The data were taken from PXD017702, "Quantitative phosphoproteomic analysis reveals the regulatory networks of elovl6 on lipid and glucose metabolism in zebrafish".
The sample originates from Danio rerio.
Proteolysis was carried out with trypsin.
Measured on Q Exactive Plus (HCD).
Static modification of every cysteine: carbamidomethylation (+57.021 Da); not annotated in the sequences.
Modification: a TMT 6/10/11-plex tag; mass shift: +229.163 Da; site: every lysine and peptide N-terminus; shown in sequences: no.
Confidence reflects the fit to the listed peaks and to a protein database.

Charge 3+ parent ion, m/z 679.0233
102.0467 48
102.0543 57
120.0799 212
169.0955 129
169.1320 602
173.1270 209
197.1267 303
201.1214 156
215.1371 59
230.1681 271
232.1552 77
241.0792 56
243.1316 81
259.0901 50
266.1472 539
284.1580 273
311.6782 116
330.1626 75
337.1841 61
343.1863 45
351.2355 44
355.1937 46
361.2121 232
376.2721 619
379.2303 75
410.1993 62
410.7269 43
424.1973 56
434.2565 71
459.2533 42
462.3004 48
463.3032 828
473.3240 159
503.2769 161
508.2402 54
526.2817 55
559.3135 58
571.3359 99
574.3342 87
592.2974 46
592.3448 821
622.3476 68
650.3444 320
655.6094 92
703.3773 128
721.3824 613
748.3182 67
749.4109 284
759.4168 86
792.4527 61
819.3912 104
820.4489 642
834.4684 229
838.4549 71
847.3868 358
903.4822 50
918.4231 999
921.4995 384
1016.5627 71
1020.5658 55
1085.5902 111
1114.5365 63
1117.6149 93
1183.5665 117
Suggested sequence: GFS(ph)FVAPVSLEESK (0.99)
Chemical formula: C85[13C]8H146N17[15N]2O29P; Calculated monoisotopic mass: 2034.0481 Da; Share of listed intensity explained: 86%; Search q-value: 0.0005; Order taken from the database: G1-F2, S3-F4
Identified fragments:
102.05	imm(E)
120.08	imm(F)
169.10	int. AP
169.13	int. PV-CO
173.13	int. SL-CO
197.13	int. PV
201.12	int. SL
215.14	int. LE-CO
230.17	tag ion
232.16	y2^2+
241.08	int. EE-H2O
243.13	int. LE
259.09	int. EE
266.15	int. PVS-H2O
284.16	int. PVS
330.16	int. SLE
355.19	int. APVS
376.27	y1
434.26	b2
463.30	y2
503.28	b3-H3PO4
526.28	int. PVSLE
559.31	y8^2+
574.33	y3-H2O
592.34	y3
650.34	b4-H3PO4
703.38	y4-H2O
721.38	y4
748.32	b4
749.41	b5-H3PO4
819.39	a5
820.45	b6-H3PO4
834.47	y5
847.39	b5
903.48	y6-H2O
918.42	b6
921.50	y6
1016.56	b8-H3PO4
1020.57	y7
1114.54	b8
1117.61	y8
1183.57	b9-H2O